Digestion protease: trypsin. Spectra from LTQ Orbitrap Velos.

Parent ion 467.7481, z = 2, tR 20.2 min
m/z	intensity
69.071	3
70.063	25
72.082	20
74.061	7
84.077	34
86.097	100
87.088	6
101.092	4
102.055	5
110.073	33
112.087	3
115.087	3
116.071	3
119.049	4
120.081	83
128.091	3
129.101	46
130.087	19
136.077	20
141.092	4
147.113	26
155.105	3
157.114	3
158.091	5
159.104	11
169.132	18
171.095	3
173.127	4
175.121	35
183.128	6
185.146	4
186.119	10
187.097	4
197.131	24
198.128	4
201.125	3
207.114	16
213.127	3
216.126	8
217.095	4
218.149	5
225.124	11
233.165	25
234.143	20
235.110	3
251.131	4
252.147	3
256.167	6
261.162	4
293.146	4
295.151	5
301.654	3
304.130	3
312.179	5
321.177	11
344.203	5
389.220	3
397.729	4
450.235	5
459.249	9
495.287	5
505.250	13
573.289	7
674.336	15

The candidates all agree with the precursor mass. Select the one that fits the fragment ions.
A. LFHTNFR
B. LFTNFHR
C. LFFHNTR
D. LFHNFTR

B, namely LFTNFHR. How many b and y ions does each candidate match? 3 for A, 6 for B, 3 for C and 3 for D.

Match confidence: 99%
Interpreted peaks: 175.121 y1, 312.179 y2, 459.249 y3, 573.289 y4, 674.336 y5, 261.162 b2, 158.091 y1-NH3, 295.151 y2-NH3, 344.203 b3-H2O, 233.165 a2, 74.061 immonium T, 86.097 immonium L/I, 110.073 immonium H, 112.087 immonium R-NH3, 120.081 immonium F